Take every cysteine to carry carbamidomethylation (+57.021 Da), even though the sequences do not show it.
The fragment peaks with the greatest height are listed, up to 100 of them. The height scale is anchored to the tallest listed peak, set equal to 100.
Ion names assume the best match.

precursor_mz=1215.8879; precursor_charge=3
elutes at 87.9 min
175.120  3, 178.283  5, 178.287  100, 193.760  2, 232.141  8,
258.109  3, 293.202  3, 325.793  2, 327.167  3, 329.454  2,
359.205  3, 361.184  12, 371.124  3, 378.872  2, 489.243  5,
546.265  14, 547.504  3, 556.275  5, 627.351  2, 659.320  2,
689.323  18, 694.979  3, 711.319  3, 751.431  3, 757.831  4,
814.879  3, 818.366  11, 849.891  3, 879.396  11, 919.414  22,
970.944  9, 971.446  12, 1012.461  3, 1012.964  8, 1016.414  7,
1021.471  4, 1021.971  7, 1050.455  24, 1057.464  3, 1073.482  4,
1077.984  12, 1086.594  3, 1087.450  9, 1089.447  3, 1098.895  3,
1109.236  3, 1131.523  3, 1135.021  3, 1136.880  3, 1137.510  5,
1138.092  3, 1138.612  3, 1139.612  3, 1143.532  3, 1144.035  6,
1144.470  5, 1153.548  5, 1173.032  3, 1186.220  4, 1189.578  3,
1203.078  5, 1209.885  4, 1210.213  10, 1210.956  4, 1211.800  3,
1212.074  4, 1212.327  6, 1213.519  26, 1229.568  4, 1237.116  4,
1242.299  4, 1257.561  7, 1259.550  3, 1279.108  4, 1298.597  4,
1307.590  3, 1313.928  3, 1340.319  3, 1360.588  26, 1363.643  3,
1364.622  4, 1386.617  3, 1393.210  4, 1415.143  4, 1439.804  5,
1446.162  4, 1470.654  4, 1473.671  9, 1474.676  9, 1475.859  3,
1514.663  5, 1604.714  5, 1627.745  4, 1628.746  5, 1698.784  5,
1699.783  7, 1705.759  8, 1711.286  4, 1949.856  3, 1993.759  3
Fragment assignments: 175.12: y1; 232.14: y2; 361.18: y3; 489.24: y4; 546.27: y5; 556.28: b6; 689.32: y6; 818.37: y7; 919.41: y8; 1016.41: b10; 1050.46: y9; 1087.45: b11; 1144.47: b12; 1209.89: parent-H2O 3+; 1210.21: parent-NH3 3+; 1213.52: y10; 1229.57: a13; 1257.56: b13; 1360.59: y11; 1473.67: y12; 1474.68: y12 isotope; 1514.66: b15; 1604.71: y13; 1627.75: b16; 1628.75: b16 isotope; 1698.78: b17; 1699.78: b17 isotope; 1705.76: y14
Proposed peptide: AALNADCDGQAGLQELAGNATMLFYMTEE[+14.0157]GQEGR
Est. probability: 90%
Mods: methylation on E29
Formula: C151H237N43O56S3
Monoisotopic mass: 3644.6181 Da
Bonds covered: 22 of 33
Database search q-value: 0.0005
Source protein: 1,4-dihydroxy-2-naphthoyl-CoA synthase (menB, P0ABU0)
Residues: 234-267
Organism: Escherichia coli
Residues whose order the peaks leave open: A1-D6, C7-Q10, Q14-E15, G18-A20

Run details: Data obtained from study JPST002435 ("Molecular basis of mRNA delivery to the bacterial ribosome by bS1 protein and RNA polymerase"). Origin (species): Escherichia coli. Conditions of this sample: fraction: peptide SEC fraction 5. The sample was digested using trypsin. The spectra come from Orbitrap Fusion Lumos, and fragmentation was by HCD.